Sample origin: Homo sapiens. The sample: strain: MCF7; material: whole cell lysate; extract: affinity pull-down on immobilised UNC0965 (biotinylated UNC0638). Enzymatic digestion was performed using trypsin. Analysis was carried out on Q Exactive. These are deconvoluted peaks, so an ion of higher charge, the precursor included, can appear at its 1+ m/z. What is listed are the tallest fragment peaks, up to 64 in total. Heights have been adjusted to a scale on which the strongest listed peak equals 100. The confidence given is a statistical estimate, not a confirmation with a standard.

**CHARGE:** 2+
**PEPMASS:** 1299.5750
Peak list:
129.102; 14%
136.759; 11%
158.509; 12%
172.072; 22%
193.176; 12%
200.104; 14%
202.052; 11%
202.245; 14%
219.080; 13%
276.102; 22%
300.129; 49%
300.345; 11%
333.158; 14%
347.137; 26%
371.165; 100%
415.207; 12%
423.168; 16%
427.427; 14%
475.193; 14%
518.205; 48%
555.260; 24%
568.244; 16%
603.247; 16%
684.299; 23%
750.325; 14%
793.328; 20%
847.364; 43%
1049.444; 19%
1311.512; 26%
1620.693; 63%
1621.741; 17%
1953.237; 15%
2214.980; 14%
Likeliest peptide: [Carbamyl]-GAQAM[Oxidation]QFGQPLVFDMAYENYMK (tentative, 40%)
Observed mass: 2597.135 Da
Labelled peaks: 129.102 is y1-H2O, 172.072 is b2, 200.104 is internal-AQ, 219.080 is internal-AM[Oxidation], 276.102 is internal-M[Oxidation]Q, 300.129 is b3, 333.158 is internal-QFG, 347.137 is internal-QAM[Oxidation], 371.165 is b4, 423.168 is internal-M[Oxidation]QF, 475.193 is internal-QAM[Oxidation]Q, 518.205 is b5, 555.260 is y4, 684.299 is y5, 793.328 is b7, 847.364 is y6, 1049.444 is y8